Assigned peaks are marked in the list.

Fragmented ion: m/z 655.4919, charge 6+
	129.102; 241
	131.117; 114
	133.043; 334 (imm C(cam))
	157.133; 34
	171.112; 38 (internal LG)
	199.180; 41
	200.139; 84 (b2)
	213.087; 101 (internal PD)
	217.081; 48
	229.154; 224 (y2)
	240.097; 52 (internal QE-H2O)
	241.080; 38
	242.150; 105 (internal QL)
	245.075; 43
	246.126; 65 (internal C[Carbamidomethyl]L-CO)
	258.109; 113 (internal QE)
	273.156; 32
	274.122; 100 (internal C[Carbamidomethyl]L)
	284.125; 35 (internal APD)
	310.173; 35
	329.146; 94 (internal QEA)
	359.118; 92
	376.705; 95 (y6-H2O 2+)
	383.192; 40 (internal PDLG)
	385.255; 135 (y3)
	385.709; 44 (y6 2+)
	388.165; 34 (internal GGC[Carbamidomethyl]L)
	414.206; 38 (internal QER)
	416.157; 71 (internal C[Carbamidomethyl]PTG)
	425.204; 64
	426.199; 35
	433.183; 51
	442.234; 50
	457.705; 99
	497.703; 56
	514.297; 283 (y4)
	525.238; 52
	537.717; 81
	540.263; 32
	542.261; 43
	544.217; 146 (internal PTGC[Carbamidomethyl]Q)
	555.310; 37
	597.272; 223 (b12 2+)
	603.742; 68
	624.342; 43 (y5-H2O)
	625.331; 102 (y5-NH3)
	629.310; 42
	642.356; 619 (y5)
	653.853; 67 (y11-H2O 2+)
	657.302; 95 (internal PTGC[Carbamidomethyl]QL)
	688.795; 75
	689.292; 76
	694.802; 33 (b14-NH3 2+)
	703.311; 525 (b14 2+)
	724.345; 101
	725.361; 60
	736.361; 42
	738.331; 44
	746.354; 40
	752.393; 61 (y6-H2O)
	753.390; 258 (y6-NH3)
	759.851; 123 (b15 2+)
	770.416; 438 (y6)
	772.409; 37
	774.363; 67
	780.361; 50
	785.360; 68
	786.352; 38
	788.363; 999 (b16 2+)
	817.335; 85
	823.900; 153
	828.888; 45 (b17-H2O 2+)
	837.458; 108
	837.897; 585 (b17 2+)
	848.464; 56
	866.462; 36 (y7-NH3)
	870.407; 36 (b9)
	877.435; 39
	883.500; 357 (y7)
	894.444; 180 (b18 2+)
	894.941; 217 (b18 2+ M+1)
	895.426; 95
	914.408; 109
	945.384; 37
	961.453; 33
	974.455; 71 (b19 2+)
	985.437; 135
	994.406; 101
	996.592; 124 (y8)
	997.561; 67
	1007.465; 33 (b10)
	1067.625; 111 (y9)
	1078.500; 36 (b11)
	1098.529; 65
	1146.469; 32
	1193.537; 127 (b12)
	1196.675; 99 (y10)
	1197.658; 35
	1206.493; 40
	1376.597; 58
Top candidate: KAPDAGGC[Carbamidomethyl]LHADPDLGVLC[Carbamidomethyl]PTGC[Carbamidomethyl]QLQEALLQQERPI
Probability correct: 0.99
Molecular formula: C166H271N49O55S3
Precursor mass error: +0.0 ppm
Explained intensity: 70%
Cleavages seen: 20 of 35
Source protein: Fibrinogen beta chain (FGB, P02675)
Protein positions: 88-123
Protein's organism: Homo sapiens
Neutral mass: 3926.908 Da
Cleavage: one end was not made by the enzyme
Order not fixed by the main ion series: K1-A2, P3-L9, P13-D14, P20-Q26, P35-I36

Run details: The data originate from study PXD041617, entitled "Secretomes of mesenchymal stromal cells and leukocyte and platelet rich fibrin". Taxon: Homo sapiens. Experimental condition: material: L-PRF conditioned medium; extract: conditioned medium, 3 kDa ultrafiltration. Peptides were generated by digestion with trypsin. Instrument = LTQ Orbitrap Elite; fragmentation = HCD.